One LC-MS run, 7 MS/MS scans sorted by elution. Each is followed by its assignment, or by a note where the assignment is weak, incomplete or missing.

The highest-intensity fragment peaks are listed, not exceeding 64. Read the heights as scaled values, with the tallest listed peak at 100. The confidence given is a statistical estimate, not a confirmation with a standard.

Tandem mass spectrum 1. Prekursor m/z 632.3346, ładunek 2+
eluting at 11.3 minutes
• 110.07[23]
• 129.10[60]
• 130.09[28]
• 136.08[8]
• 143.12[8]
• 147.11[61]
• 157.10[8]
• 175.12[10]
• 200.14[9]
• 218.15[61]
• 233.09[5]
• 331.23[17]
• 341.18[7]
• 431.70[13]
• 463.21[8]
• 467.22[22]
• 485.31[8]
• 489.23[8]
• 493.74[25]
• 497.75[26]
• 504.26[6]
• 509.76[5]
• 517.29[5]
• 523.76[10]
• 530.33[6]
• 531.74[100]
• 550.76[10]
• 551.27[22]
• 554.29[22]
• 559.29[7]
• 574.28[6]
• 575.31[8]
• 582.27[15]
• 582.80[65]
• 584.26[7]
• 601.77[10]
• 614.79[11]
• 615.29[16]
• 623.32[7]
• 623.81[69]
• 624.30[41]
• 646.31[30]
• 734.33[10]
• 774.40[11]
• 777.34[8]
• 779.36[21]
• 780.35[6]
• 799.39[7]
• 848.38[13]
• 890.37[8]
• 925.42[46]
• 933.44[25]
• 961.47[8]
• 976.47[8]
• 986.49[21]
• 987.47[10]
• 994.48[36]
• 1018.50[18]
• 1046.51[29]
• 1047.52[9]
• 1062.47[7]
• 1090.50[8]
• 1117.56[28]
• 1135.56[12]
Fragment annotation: no ion series assigned
Assignment: no confident match
Measured neutral mass: 1262.655 Da

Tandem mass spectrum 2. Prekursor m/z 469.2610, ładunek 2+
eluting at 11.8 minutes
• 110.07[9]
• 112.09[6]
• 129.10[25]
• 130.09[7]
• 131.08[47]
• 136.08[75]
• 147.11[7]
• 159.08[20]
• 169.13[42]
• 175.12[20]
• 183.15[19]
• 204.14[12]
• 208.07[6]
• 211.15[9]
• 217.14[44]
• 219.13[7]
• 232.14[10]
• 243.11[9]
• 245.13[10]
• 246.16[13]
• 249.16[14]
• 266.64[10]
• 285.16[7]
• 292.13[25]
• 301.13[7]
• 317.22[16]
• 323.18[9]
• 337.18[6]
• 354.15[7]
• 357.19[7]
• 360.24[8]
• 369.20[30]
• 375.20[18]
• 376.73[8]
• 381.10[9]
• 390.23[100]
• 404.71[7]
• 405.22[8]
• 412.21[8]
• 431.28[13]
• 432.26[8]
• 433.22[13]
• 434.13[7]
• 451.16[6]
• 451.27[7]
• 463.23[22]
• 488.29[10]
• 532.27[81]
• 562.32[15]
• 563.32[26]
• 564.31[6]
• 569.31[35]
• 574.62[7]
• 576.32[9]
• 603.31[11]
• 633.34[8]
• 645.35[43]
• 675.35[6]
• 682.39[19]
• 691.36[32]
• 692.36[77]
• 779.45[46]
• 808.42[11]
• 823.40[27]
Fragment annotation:
mz,ion
147.11,y1
204.14,y2
317.22,y3
569.31,y5
285.16,y5^2
682.39,y6
779.45,y7
390.23,y7^2
159.08,b2
129.10,y1-18
130.09,y1-17
131.08,a2
463.23,int PLHD
576.32,int PLHDI
633.34,int PLHDIG
110.07,imm H
Assignment: SAPLHDIGK 0.90
Measured neutral mass: 936.507 Da
Order not shown by the fragments: S1-A2, H5-D6
Further peaks fit a co-eluting peptide: LMEMAGKR (2+), giving y1 175.12, b2 245.13, y3 360.24, y4 431.28, y5 562.32, y6 691.36

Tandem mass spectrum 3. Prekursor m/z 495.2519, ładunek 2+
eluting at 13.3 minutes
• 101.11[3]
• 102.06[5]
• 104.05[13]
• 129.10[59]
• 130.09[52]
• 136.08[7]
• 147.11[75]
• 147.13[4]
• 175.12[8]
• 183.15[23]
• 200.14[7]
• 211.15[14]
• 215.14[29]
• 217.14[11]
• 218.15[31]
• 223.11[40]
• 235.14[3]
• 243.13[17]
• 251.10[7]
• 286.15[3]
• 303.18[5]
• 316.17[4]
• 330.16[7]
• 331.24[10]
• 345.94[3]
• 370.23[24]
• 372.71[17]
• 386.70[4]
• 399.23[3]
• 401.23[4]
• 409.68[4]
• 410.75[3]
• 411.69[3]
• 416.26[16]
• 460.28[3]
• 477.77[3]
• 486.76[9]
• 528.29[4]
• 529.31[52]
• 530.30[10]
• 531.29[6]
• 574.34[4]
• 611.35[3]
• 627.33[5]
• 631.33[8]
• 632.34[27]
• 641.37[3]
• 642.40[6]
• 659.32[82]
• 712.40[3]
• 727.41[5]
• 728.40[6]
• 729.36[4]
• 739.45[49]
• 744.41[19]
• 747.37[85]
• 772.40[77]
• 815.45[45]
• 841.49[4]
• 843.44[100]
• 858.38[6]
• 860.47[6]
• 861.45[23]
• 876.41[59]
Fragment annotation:
mz,ion
175.12,y1
303.18,y2
416.26,y3
531.29,y4
632.34,y5
747.37,y6
876.41,y7
243.13,b2
286.15,y2-17
399.23,y3-17
729.36,y6-18
215.14,a2
330.16,a3
102.06,imm E
Assignment: IEDTDLQR 0.99
Measured neutral mass: 988.489 Da
Order not shown by the fragments: none

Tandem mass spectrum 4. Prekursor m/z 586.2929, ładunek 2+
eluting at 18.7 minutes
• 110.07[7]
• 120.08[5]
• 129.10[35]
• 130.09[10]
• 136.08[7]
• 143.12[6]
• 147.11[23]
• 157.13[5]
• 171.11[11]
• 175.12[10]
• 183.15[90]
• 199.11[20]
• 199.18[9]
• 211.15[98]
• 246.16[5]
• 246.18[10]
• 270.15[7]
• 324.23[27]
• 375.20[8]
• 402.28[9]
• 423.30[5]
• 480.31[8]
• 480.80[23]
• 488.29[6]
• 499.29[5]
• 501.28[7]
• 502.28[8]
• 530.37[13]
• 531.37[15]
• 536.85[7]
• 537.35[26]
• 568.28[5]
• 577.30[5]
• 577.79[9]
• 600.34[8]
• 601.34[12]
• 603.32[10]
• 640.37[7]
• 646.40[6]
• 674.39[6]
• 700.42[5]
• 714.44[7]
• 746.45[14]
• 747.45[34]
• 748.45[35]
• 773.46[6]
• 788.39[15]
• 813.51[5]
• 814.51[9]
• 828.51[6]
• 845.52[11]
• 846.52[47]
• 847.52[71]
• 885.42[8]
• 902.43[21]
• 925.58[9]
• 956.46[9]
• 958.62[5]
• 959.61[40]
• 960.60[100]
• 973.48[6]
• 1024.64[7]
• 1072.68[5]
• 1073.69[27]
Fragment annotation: no ion series assigned
Assignment: no peptide assigned
Measured neutral mass: 1170.571 Da

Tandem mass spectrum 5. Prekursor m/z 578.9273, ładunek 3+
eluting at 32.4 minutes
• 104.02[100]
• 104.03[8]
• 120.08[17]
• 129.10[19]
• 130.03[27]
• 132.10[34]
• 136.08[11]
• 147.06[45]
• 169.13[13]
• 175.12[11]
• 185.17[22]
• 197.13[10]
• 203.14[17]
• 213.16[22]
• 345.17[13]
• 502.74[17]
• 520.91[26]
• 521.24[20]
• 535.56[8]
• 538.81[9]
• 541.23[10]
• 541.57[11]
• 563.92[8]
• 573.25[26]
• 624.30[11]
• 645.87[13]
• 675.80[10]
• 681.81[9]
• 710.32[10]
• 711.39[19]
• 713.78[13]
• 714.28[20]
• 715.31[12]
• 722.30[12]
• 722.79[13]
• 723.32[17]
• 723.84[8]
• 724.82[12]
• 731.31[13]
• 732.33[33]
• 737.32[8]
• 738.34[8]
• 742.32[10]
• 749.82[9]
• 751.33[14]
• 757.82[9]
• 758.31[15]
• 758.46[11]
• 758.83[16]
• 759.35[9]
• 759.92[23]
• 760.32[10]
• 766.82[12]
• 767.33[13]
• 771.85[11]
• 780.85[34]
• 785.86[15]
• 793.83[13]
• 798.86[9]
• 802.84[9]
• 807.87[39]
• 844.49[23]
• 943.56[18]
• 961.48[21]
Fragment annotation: no ion series assigned
Assignment: no confident match
Measured neutral mass: 1733.760 Da

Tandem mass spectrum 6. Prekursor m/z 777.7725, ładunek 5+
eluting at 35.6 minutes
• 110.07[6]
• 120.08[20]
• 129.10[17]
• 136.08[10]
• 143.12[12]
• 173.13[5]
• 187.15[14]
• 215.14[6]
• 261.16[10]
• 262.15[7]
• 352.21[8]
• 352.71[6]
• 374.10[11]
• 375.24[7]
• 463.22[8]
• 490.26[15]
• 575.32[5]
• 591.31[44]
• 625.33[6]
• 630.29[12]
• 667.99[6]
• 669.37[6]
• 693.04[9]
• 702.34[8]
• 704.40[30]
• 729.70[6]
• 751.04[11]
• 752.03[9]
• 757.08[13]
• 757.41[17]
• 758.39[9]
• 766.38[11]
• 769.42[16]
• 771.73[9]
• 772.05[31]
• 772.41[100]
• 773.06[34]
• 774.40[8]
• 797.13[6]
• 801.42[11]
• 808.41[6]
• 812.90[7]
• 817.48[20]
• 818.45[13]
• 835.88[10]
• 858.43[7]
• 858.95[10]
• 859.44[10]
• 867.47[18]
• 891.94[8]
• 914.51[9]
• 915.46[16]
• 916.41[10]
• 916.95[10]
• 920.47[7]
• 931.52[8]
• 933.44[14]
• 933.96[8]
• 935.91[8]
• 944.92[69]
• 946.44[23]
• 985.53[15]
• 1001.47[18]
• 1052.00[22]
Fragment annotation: no ion series assigned
Assignment: no confident match
Measured neutral mass: 3883.826 Da

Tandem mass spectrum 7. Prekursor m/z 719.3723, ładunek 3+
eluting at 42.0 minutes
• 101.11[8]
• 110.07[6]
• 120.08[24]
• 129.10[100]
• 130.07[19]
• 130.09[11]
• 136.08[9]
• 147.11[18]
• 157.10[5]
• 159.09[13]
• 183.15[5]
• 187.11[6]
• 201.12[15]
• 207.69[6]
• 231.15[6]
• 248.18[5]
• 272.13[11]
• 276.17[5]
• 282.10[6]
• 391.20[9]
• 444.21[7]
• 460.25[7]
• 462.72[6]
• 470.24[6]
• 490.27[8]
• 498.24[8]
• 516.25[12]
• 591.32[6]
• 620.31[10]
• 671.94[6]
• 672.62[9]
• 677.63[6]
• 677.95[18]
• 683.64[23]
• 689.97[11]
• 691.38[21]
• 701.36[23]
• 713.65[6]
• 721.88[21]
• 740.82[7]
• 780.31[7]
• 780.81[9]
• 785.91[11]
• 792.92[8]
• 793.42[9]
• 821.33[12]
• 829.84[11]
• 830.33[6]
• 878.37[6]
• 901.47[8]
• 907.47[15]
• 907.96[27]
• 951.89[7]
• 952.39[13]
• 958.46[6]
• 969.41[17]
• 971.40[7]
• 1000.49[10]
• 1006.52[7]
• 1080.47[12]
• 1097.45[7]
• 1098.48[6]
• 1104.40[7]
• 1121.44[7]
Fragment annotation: no ion series assigned
Assignment: none found
Measured neutral mass: 2155.095 Da

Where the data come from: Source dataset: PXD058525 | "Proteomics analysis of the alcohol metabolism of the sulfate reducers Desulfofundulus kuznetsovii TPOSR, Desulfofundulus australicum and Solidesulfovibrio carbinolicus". Digestion was done with trypsin. Fragmentation: HCD; instrument: Orbitrap Exploris 480.